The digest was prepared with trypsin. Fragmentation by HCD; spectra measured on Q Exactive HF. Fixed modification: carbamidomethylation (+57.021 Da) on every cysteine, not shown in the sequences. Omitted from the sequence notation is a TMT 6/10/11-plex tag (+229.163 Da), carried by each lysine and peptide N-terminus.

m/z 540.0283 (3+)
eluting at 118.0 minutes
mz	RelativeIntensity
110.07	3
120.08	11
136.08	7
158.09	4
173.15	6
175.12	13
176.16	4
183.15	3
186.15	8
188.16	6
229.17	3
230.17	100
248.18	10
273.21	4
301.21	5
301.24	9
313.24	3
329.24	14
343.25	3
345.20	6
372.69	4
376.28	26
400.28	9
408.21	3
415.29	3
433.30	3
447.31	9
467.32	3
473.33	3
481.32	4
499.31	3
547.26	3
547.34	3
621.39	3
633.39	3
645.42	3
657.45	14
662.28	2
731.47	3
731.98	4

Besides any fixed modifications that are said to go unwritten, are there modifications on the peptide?
No, none.

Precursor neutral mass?
The expression (m/z − 1.00728) × 3 evaluates to 1617.063 Da.

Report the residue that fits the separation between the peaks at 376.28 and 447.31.
The residue matching the gap of 71.03 is alanine (A), residue mass 71.04.

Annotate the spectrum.
376.28 y1, 447.31 y2, 657.45 y4, 645.42 y8++, 329.24 b1, 400.28 b2, 547.34 b3, 481.32 b5++, 301.24 a1, 633.39 internal AFGK, 120.08 F immonium, 230.17 tag ion

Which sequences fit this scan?
VAFGKPLAK
Confidence: firm, 99%

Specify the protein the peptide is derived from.
Acyl-CoA dehydrogenase family member 11 (EMIHUDRAFT_441547, R1DF70), residues 717 to 725 (not unique: other genes encoding it, 1).

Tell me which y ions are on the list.
y1, y2, y4 and y8.

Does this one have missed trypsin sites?
Missed cleavages: none.